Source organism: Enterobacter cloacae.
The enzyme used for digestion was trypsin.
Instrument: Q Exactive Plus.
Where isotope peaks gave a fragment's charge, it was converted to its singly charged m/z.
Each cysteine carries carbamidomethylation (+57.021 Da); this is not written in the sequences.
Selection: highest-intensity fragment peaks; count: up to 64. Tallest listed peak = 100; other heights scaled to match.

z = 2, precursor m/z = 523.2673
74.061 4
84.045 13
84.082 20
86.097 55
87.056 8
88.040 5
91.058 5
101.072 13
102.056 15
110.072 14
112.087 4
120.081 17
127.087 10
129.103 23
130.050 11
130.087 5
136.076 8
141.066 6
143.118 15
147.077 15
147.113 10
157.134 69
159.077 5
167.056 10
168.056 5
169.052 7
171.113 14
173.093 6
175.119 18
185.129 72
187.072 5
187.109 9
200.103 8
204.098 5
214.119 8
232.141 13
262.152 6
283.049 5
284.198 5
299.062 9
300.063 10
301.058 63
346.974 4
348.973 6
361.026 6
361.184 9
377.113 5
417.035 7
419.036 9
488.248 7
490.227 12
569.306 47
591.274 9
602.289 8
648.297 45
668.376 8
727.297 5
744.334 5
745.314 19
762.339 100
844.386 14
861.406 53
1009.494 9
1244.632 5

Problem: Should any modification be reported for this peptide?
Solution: No.

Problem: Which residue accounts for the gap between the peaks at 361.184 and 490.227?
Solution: The gap amounts to 129.043; the matching residue is glutamate (E) at residue mass 129.043.

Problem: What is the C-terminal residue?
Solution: R, that is, arginine.

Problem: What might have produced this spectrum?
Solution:
1. ALVNGTEEGR	near certain, 99%

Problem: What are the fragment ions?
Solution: 74.061 -> Imm-T; 84.045 -> Imm-E-H2O; 86.097 -> Imm-L/I; 87.056 -> Imm-N; 102.056 -> Imm-E; 112.087 -> Imm-R-NH3; 141.066 -> internal-GT-H2O; 157.134 -> a_2; 159.077 -> internal-GT; 175.119 -> y_1; 185.129 -> b_2; 187.072 -> internal-EG; 214.119 -> internal-VN; 232.141 -> y_2; 284.198 -> b_3; 361.184 -> y_3; 490.227 -> y_4; 591.274 -> y_5; 648.297 -> y_6; 744.334 -> y_7-H2O; 745.314 -> y_7-NH3; 762.339 -> y_7; 844.386 -> y_8-NH3; 861.406 -> y_8

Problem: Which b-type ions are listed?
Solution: b2 and b3.

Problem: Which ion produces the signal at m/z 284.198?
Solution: The ion at m/z 284.198 is b_3, corresponding to the first 3 residues (ALV), charge 1+.

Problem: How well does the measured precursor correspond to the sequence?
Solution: Referenced to the computed m/z of 523.2673, the error is +0.1 ppm.